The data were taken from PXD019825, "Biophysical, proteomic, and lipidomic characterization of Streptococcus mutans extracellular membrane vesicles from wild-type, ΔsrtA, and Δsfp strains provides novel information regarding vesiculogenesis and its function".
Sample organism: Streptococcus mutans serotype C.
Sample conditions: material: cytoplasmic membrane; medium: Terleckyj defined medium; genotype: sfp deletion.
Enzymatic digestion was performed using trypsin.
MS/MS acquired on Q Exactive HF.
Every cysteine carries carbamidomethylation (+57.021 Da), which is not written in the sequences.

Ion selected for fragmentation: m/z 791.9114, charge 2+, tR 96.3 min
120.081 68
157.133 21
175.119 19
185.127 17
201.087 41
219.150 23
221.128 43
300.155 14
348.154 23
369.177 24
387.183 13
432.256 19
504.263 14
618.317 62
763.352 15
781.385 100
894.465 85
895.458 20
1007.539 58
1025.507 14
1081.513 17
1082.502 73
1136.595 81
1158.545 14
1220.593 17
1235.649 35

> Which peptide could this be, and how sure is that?
EAFVEIIYGEGISR (99%)

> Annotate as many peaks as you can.
175.119 (y1+); 432.256 (y4+); 618.317 (y6+); 781.385 (y7+); 894.465 (y8+); 1007.539 (y9+); 1136.595 (y10+); 1235.649 (y11+); 201.087 (b2+); 348.154 (b3+); 300.155 (EGI internal); 120.081 (imm(F))